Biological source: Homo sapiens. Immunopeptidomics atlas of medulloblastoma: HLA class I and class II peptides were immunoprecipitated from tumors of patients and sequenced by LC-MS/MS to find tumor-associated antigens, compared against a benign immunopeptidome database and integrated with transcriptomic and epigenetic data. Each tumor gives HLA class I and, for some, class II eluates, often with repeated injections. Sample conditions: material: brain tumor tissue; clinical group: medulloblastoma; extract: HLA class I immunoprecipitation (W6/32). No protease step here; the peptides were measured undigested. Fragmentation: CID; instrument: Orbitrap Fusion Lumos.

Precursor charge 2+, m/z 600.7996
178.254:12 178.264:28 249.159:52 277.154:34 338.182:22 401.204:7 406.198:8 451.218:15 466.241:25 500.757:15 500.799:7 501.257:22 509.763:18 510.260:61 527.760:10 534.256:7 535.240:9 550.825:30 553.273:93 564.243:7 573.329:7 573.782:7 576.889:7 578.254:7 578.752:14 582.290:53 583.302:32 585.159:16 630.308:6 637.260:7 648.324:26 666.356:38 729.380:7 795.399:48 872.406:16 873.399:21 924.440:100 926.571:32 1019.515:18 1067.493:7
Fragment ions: 249.159 a(2), 277.154 b(2), 338.182 y(2), 406.198 b(3), 466.241 y(3), 501.257 b(8)-H2O^2+, 510.260 b(8)^2+, 535.240 b(4), 553.273 y(4), 630.308 b(5)-H2O, 648.324 b(5), 666.356 y(5), 795.399 y(6), 924.440 y(7), 1019.515 b(8)
Hits:
  YLEELSQRY	very strong
Precursor error: +2.0 ppm; Explained intensity: 59%; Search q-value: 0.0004; Protein match: SUN domain-containing ossification factor (SUCO, Q9UBS9); Position in protein: 935-943; Protein's organism: Homo sapiens; Residues the ladder does not order: Y1-L2